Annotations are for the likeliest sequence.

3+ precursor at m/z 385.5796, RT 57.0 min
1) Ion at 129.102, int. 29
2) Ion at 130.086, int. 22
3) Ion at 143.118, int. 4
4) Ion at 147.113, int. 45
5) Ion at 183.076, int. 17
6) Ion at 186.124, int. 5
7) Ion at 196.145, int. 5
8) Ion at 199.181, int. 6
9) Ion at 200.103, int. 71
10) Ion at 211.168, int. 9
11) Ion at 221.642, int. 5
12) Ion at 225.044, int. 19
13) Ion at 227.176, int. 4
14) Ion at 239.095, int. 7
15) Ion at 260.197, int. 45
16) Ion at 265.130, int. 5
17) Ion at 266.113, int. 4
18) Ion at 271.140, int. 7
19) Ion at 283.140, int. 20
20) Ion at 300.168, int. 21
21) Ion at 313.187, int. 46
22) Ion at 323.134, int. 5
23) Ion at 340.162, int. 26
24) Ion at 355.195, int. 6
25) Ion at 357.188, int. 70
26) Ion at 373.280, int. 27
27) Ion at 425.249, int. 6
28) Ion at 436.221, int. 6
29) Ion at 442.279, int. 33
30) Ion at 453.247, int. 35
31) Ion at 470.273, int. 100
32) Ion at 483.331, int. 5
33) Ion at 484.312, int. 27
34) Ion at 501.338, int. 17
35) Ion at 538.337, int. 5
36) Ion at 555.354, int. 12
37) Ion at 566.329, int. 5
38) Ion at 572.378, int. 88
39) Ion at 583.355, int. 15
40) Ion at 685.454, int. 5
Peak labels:
- b(4), 470.273
- y(5), 572.378
- internal-AQ, 200.103
- b(3), 357.188
- internal-IAQ, 313.187
- y(2), 260.197
- y(1), 147.113
- b(4)-17, 453.247
- a(4), 442.279
- y(1)-18, 129.102
- y(3), 373.280
- y(4)-17, 484.312
- b(3)-17, 340.162
- y(1)-17, 130.086
- b(2), 300.168
- b(2)-17, 283.140
- y(4), 501.338
- b(5), 583.355
- y(5)-17, 555.354
- internal-LI-28, 199.181
- y(4)-18, 483.331
- internal-KG, 186.124
- b(5)-17, 566.329
- y(6), 685.454
- internal-LI, 227.176
Peptide matches:
  [Carbamidomethyl]-NKGLIAQILK [40%]
  NK[Carbamidomethyl]GLIAQILK [30%]
Localization is not certain.
Observed mass: 1153.717 Da

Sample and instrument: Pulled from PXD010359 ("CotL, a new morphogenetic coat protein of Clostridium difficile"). Organism(s): Clostridioides difficile 630. Conditions of this sample: strain: 630; material: spores; extract: total spore proteins, urea 8 M. The sample was digested using trypsin. Instrument used: Q Exactive HF. Fragmentation used: HCD.